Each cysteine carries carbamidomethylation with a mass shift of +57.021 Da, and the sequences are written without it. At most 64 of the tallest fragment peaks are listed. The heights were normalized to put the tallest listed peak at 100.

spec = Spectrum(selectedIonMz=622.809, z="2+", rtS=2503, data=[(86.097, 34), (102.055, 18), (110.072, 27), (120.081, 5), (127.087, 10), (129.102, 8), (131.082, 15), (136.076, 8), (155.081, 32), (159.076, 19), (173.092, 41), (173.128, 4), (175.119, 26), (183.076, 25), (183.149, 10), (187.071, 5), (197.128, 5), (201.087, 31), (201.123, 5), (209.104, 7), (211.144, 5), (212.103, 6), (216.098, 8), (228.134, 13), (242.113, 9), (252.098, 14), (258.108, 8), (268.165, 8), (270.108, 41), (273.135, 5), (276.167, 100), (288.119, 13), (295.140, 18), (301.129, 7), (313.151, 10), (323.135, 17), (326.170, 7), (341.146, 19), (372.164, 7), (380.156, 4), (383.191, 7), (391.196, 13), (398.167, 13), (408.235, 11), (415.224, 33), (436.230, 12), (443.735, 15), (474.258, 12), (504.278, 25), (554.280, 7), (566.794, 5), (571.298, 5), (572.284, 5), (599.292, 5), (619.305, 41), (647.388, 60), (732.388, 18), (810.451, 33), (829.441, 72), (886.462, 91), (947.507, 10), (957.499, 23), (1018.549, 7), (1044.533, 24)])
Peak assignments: 175.119 (y(1)); 276.167 (y(2)); 391.196 (y(3)); 504.278 (y(4)); 619.305 (y(5)); 732.388 (y(6)); 829.441 (y(7)); 415.224 (y(7)++); 886.462 (y(8)); 443.735 (y(8)++); 957.499 (y(9)); 1044.533 (y(10)); 201.087 (b(2)); 288.119 (b(3)); 183.076 (b(2)-H2O); 270.108 (b(3)-H2O); 341.146 (b(4)-H2O); 398.167 (b(5)-H2O); 102.055 (a(1)); 173.092 (a(2)); 127.087 (int GP-CO); 131.082 (int AS-CO); 155.081 (int GP); 159.076 (int AS); 183.149 (int PL-CO); 211.144 (int PL); 216.098 (int SAG); 268.165 (int GPL); 313.151 (int SAGP); 326.170 (int PLD); 383.191 (int GPLD); 554.280 (int PLDLD); 86.097 (immonium L/I)
Matches:
- EASAGPLDLDTR	confident
Modified residues: none | Elemental formula: C51H85N15O21 | Share of listed intensity explained: 71% | Cleavages seen: 10 of 11 | Source protein: Aminopeptidase N (MXAN_5137, Q1D232) | Position in protein: 43-54 | Taxon: Myxococcus xanthus | Observed mass: 1243.603 Da | Residues the ladder does not order: E1-A2

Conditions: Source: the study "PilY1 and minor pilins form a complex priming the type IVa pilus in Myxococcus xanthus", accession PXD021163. In terms of species, the sample is from Myxococcus xanthus DK 1622. The sample: strain: DK1622 derivative. The enzyme used for digestion was trypsin. Source instrument: Q Exactive.